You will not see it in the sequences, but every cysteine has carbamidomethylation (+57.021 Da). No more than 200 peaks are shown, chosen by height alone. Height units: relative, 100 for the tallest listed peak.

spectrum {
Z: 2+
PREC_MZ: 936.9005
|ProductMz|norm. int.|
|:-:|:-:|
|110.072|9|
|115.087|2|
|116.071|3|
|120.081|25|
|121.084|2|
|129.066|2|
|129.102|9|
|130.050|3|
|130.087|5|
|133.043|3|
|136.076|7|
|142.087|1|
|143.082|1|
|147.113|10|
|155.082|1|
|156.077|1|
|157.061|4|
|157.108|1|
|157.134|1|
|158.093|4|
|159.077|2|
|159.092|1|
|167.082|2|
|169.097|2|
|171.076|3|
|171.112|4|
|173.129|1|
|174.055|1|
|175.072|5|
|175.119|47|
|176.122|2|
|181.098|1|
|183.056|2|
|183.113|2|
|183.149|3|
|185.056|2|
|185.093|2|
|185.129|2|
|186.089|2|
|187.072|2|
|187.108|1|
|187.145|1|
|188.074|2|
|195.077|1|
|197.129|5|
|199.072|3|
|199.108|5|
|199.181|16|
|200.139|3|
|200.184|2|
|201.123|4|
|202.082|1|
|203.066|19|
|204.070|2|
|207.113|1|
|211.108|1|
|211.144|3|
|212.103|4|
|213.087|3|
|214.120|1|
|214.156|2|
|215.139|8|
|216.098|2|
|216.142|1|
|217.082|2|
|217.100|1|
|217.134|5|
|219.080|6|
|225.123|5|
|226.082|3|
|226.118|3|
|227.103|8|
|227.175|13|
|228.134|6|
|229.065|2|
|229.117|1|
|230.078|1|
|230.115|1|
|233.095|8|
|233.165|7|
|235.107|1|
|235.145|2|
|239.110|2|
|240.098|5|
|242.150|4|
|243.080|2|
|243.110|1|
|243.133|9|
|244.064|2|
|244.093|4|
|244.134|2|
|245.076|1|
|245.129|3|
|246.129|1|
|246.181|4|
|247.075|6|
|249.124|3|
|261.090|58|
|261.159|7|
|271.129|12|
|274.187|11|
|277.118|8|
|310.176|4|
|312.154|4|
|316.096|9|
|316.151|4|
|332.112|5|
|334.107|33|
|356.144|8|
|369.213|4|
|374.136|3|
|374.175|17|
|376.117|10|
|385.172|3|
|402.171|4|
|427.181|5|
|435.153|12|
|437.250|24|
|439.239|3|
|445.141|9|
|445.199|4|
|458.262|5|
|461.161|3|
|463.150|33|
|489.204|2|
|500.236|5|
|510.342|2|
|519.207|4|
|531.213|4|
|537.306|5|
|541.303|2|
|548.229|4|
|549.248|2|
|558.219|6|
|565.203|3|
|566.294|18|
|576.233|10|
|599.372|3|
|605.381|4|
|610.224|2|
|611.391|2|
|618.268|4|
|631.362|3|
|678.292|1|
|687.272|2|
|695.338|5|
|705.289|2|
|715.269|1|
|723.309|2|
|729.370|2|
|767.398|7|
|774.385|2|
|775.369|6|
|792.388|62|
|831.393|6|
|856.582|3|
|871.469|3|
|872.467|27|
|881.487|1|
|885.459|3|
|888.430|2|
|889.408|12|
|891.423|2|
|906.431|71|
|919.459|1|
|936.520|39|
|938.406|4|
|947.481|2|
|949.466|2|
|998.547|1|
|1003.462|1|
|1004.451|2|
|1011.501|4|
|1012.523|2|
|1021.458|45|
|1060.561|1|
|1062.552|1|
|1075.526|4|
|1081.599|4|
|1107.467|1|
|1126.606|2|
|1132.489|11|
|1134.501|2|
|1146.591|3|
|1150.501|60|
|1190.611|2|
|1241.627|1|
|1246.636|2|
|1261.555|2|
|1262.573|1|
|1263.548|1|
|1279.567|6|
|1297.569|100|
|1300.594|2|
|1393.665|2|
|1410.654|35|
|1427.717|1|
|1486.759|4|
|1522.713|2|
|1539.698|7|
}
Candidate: SDMELFEDNPEEYVR, probability 99%
Modifications: none
Elemental formula: C80H117N19O31S
Calculated monoisotopic mass: 1871.7884 Da
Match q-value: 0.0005
Peptide ends: one end was not made by the enzyme
Identified fragments: 175.119 [y1], 274.187 [y2], 437.250 [y3], 566.294 [y4], 695.338 [y5], 792.388 [y6], 906.431 [y7], 1021.458 [y8], 1150.501 [y9], 1297.569 [y10], 1410.654 [y11], 1539.698 [y12], 203.066 [b2], 334.107 [b3], 463.150 [b4], 576.233 [b5], 157.108 [y1-H2O], 158.093 [y1-NH3], 774.385 [y6-H2O], 775.369 [y6-NH3], 889.408 [y7-NH3], 1132.489 [y9-H2O], 1279.567 [y10-H2O], 185.056 [b2-H2O], 316.096 [b3-H2O], 445.141 [b4-H2O], 558.219 [b5-H2O], 705.289 [b6-H2O], 175.072 [a2], 435.153 [a4], 199.108 [int(PE-CO)], 202.082 [int(DN-CO)], 212.103 [int(NP)], 215.139 [int(EL-CO)], 217.082 [int(ED-CO)], 219.080 [int(DM-CO)], 225.123 [int(EL-H2O)], 227.103 [int(PE)], 230.078 [int(DN)], 233.095 [int(ME-CO)], 233.165 [int(LF-CO)], 243.080 [int(ME-H2O)], 243.133 [int(EL)], 245.076 [int(ED)], 247.075 [int(DM)], 249.124 [int(FE-CO)], 261.090 [int(ME)], 261.159 [int(LF)], 277.118 [int(FE)], 356.144 [int(PEE)], 374.175 [int(MEL)], 376.117 [int(DME)], 489.204 [int(DMEL)], 519.207 [int(PEEY)], 120.081 [imm(F)], 136.076 [imm(Y)], 121.084 [imm(F) iso1], 176.122 [y1 iso1], 204.070 [b2 iso1], 216.142 [int(EL-CO) iso1], 244.134 [int(EL) iso1]

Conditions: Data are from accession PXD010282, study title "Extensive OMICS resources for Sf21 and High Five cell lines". The study's record names Spodoptera frugiperda and Trichoplusia ni. Sample conditions: strain: Sf21; material: cells; extract: tryptic peptides, high pH reversed-phase prefractionated; method: MaxQuant Andromeda peak list, HCD FTMS. Proteolytic enzyme: trypsin. Multiply charged fragments may be listed at their singly charged m/z, since the data were charge-deconvoluted.